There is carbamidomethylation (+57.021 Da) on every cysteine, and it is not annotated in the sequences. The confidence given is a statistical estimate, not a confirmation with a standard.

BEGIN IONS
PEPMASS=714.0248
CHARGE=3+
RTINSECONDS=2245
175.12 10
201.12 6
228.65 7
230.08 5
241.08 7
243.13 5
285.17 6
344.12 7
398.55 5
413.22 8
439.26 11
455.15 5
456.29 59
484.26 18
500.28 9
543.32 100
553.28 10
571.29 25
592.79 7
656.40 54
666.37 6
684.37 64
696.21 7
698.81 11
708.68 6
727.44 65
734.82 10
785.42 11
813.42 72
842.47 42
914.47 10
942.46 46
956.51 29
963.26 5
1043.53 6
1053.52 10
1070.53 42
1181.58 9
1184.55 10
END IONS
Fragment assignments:
175.12 → y1+
201.12 → internal SL
228.65 → y4++
230.08 → internal ND
243.13 → internal LE
285.17 → b2+
344.12 → internal NND
413.22 → b3+
439.26 → y4-NH3+
456.29 → y4+
484.26 → b4+
543.32 → y5+
553.28 → b5-H2O+
571.29 → b5+
592.79 → b10++
656.40 → y6+
684.37 → b6+
698.81 → b12-NH3++
727.44 → y7+
785.42 → a7+
813.42 → b7+
842.47 → y8+
914.47 → a8+
942.46 → b8+
956.51 → y9+
1053.52 → y10-NH3+
1070.53 → prec++
1181.58 → y11-NH3+
1184.55 → b10+
Suggested sequence: RQQASLEEQNNDALSPAIR 0.99
Molecular formula: C87H146N30O33
Mass error: -6.7 ppm
Share of listed intensity explained: 92%
Cleavages seen: 14 of 18
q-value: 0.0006
Observed mass: 2139.053 Da
Residues whose order the peaks leave open: R1-Q2, Q9-N10, P16-I18

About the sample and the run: Protease used: trypsin. Instrument: Orbitrap Fusion Lumos (fragmentation by HCD).